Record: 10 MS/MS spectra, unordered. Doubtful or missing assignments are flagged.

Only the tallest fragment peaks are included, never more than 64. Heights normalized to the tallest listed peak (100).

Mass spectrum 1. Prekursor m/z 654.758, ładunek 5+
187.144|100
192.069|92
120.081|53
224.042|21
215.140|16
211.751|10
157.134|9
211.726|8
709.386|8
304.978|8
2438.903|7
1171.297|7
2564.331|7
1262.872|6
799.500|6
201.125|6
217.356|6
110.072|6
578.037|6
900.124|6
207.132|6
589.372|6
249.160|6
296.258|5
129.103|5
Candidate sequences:
1. TLEEPPEHC[+71.0371]IFILATTEPHKIPLTIISR (0.60)
Observed mass: 3268.754 Da
Fragment ions: 110.072 = imm. H, 120.081 = imm. F, 187.144 = a2+, 201.125 = int IS, 215.140 = b2+, 589.372 = y5+, 799.500 = y7+

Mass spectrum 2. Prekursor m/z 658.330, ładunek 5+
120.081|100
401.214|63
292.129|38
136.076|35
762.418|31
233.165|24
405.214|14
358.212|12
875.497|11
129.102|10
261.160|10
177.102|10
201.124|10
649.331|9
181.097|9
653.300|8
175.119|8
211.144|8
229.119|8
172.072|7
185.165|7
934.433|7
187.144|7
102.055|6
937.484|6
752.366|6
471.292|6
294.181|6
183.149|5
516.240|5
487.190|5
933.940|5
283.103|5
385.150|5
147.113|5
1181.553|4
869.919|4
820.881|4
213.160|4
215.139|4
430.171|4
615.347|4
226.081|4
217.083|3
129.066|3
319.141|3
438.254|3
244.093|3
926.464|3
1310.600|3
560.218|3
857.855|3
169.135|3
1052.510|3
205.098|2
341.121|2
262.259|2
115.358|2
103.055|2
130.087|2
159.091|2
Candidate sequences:
1. YQIPLFIVENGFGAVDTLEEDGKVHDPER (0.99)
Formula: C148H223N37O48; Observed mass: 3286.614 Da
Fragment ions: 102.055 = imm. E, 120.081 = imm. F, 129.066 = int GA, 136.076 = imm. Y, 172.072 = int NG, 175.119 = y1+, 177.102 = int GF-CO, 183.149 = int IP-CO, 185.165 = int IV-CO, 187.144 = int TL-CO, 201.124 = int VE-CO, 205.098 = int GF, 211.144 = int IP, 213.160 = int IV, 215.139 = int TL, 217.083 = int DT, 226.081 = int EN-H2O, 229.119 = int VE, 233.165 = int LF-CO, 244.093 = int EN, 261.160 = int LF, 292.129 = b2+, 319.141 = int NGF, 358.212 = int PLF, 401.214 = y3+, 405.214 = b3+, 516.240 = y4+, 615.347 = b5+, 653.300 = y5+, 752.366 = y6+, 762.418 = b6+, 869.919 = y15++, 875.497 = b7+, 933.940 = y17++, 937.484 = y8+, 1052.510 = y9+, 1181.553 = y10+, 1310.600 = y11+

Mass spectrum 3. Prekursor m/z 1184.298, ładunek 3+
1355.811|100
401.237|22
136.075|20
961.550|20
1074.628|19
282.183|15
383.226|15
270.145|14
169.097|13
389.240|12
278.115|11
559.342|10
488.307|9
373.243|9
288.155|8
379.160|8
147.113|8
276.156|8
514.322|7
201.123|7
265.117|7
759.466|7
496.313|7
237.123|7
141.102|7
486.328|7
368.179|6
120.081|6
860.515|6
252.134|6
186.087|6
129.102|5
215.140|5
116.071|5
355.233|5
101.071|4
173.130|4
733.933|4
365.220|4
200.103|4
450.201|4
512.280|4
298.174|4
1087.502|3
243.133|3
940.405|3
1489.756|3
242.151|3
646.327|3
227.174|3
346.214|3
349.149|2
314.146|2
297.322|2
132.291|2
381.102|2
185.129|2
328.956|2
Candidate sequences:
1. LSSLIFEGDAEELTLTYNAQPALLTTSIAVLEK (0.90)
Formula: C160H260N36O54; Observed mass: 3549.872 Da
Fragment ions: 101.071 = imm. Q, 120.081 = imm. F, 129.102 = y1-H2O+, 136.075 = imm. Y, 141.102 = int PA-CO, 147.113 = y1+, 169.097 = int PA, 173.130 = a2+, 185.129 = int AL, 186.087 = int NA, 200.103 = int AQ, 201.123 = b2+, 215.140 = int LT, 227.174 = int LI, 237.123 = int TY-CO, 243.133 = int EL, 265.117 = int TY, 270.145 = b3-H2O+, 276.156 = y2+, 278.115 = int YN, 282.183 = int PAL, 288.155 = b3+, 314.146 = int NAQ, 349.149 = int YNA, 373.243 = a4+, 379.160 = int TYN, 383.226 = b4-H2O+, 389.240 = y3+, 401.237 = b4+, 450.201 = int TYNA, 486.328 = a5+, 488.307 = y4+, 496.313 = b5-H2O+, 514.322 = b5+, 559.342 = y5+, 733.933 = y14-NH3++, 759.466 = y7+, 860.515 = y8+, 961.550 = y9+, 1074.628 = y10+, 1355.811 = y13+

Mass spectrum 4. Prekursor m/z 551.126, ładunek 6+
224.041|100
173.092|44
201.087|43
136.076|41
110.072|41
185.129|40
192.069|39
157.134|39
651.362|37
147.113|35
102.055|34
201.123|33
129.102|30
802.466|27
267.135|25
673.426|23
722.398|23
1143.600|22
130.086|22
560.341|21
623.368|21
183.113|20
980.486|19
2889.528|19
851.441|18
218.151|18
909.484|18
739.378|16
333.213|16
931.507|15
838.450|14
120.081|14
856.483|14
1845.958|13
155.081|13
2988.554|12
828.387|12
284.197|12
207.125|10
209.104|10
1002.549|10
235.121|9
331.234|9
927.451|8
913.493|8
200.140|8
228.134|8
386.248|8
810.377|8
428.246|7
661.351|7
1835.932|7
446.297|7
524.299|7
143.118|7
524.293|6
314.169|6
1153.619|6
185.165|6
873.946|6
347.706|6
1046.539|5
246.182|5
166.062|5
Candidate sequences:
1. IAEVAERENLDIIHAHYALPHAVC[+71.0371]AYLAK (0.90)
Observed mass: 3300.712 Da
Fragment ions: 102.055 = imm. E, 110.072 = imm. H, 129.102 = y1-H2O+, 130.086 = y1-NH3+, 136.076 = imm. Y, 147.113 = y1+, 157.134 = a2+, 185.129 = b2+, 200.140 = y2-H2O+, 201.123 = y2-NH3+, 218.151 = y2+, 314.169 = b3+, 331.234 = y3+, 739.378 = y6+, 838.450 = y7+, 909.484 = y8+, 1046.539 = y9+, 1143.600 = y10+, 1835.932 = y16+, 2988.554 = y26+

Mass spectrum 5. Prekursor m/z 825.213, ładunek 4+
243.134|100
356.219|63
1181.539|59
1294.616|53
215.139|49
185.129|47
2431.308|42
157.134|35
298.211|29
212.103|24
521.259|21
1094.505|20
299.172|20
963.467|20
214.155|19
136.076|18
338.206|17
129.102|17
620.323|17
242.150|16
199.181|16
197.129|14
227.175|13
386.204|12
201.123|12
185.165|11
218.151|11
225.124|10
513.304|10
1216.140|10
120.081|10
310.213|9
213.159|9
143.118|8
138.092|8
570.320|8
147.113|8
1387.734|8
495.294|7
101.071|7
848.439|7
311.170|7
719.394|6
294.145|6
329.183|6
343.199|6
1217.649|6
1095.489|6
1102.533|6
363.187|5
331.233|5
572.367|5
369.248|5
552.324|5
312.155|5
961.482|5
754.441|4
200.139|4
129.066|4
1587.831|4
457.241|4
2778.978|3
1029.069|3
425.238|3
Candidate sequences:
1. ALIASGIQIPNYGSVLLTVADKDKEEGLAIAK (0.90)
Formula: C148H249N37O47; Observed mass: 3296.823 Da
Fragment ions: 101.071 = imm. Q, 129.102 = y1-H2O+, 136.076 = imm. Y, 147.113 = y1+, 157.134 = a2+, 185.129 = b2+, 200.139 = y2-H2O+, 201.123 = y2-NH3+, 218.151 = y2+, 242.150 = int GLA, 298.211 = b3+, 299.172 = int GIQ, 329.183 = int IASG, 331.233 = y3+, 369.248 = b4+, 386.204 = int SGIQ, 495.294 = b6-H2O+, 513.304 = b6+, 572.367 = y6+, 754.441 = b8+, 1029.069 = y20++, 1216.140 = y23++, 1387.734 = y13+, 1587.831 = y15+, 2431.308 = y23+

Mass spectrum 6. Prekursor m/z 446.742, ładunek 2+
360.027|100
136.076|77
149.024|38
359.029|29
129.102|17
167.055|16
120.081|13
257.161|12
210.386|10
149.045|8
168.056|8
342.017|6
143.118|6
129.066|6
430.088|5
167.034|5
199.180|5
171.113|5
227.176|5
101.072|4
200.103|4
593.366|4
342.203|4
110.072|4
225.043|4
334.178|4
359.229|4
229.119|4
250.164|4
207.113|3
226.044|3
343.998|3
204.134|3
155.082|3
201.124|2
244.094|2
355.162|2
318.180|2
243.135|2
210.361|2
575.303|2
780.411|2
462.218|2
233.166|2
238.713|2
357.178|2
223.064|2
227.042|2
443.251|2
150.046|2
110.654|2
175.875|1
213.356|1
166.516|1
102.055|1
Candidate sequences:
1. IGFLEEGK (0.90)
Formula: C41H65N9O13; Observed mass: 891.469 Da
Fragment ions: 102.055 = imm. E, 120.081 = imm. F, 129.102 = y1-H2O+, 143.118 = a2+, 171.113 = b2+, 204.134 = y2+, 318.180 = b3+, 462.218 = y4+, 575.303 = y5+

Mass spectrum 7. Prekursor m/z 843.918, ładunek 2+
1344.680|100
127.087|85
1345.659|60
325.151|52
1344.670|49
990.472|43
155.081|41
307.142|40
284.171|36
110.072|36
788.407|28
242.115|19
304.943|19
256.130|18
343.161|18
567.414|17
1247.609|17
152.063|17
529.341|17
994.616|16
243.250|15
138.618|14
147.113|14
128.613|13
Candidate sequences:
1. GPTSPGSLAMYQNVHK (0.99)
Formula: C73H115N21O23S; Observed mass: 1685.821 Da
Fragment ions: 110.072 = imm. H, 127.087 = a2+, 147.113 = y1+, 155.081 = b2+, 242.115 = int SPG, 256.130 = b3+, 284.171 = y2+, 325.151 = b4-H2O+, 343.161 = b4+, 788.407 = y6+, 990.472 = y8+, 1247.609 = y11+, 1344.670 = y12+

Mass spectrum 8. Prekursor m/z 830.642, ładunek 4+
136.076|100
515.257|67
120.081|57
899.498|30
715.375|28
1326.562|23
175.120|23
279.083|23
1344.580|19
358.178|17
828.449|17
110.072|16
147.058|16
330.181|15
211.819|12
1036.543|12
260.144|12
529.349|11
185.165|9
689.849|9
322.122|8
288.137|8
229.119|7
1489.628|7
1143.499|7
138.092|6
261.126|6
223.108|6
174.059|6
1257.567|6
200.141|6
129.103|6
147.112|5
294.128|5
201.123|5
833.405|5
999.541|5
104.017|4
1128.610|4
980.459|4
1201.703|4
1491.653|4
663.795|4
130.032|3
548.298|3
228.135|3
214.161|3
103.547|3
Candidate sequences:
1. [-17.0265]-QFVELQHDYNSYFC[+71.0371]IVDQHAITVPQDR (0.90)
Observed mass: 3318.539 Da
Fragment ions: 110.072 = imm. H, 120.081 = imm. F, 136.076 = imm. Y, 175.120 = y1+, 201.123 = int TV, 229.119 = int VE, 260.144 = int C[+71.0371]I-CO, 288.137 = int C[+71.0371]I, 294.128 = int FC[+71.0371]-CO, 322.122 = int FC[+71.0371], 330.181 = a3+, 358.178 = b3+, 515.257 = y4+, 663.795 = b11-H2O++, 689.849 = y12++, 715.375 = y6+, 828.449 = y7+, 899.498 = y8+, 980.459 = b8+, 1036.543 = y9+, 1143.499 = b9+, 1257.567 = b10+, 1326.562 = b11-H2O+, 1344.580 = b11+, 1489.628 = b12-H2O+

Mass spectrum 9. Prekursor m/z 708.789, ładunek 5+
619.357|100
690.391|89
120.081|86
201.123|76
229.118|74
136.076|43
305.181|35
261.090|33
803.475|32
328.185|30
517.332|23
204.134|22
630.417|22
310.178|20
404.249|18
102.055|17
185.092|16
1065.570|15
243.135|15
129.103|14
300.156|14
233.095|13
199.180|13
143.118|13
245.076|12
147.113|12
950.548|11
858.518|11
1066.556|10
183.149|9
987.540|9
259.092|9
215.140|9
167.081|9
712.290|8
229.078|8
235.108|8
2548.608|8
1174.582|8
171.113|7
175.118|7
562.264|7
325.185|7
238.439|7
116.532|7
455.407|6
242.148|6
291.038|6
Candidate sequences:
1. EMLPIVDKPTIQYIIEEAVEAGIEDIIIVTGK (0.90)
Formula: C161H267N35O51S; Observed mass: 3538.909 Da
Fragment ions: 102.055 = a1+, 129.103 = y1-H2O+, 136.076 = imm. Y, 147.113 = y1+, 204.134 = y2+, 233.095 = a2+, 242.148 = int AGI, 261.090 = b2+, 300.156 = int EAV, 305.181 = y3+, 328.185 = int IVD, 404.249 = y4+, 517.332 = y5+, 630.417 = y6+

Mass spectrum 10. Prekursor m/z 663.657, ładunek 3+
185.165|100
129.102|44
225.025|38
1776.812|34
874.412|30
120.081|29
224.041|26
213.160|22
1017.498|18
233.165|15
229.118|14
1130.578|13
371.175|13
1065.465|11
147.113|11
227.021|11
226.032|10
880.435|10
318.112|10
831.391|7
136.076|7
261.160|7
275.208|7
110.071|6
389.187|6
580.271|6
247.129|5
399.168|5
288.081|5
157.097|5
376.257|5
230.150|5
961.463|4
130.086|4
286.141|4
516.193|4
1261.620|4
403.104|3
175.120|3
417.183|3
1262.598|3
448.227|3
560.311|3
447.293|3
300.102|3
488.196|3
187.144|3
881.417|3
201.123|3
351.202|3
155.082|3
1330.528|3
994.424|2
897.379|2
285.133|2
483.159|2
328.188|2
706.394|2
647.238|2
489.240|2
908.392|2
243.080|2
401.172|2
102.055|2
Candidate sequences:
1. LVDGDDLMLHC[+71.0371]MQATKK (0.90)
Observed mass: 1987.949 Da
Fragment ions: 110.071 = imm. H, 129.102 = y1-H2O+, 130.086 = y1-NH3+, 147.113 = y1+, 185.165 = a2+, 213.160 = b2+, 275.208 = y2+, 288.081 = int DGD, 328.188 = b3+, 376.257 = y3+, 447.293 = y4+, 706.394 = y6+, 831.391 = y14++, 880.435 = y7+, 1017.498 = y8+, 1130.578 = y9+, 1261.620 = y10+, 1776.812 = y15+

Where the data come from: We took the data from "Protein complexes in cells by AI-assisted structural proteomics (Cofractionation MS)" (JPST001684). Organism(s): Bacillus subtilis subsp. subtilis str. 168. B. subtilis 168 cells crosslinked in cell with DSSO or untreated, lysed, native size-exclusion co-fractionation, trypsin digestion, C18 cleanup; label-free LC-MS/MS on Q Exactive HF with Ultimate 3000, 90 min gradient; MaxQuant peak lists. The digest was prepared with trypsin.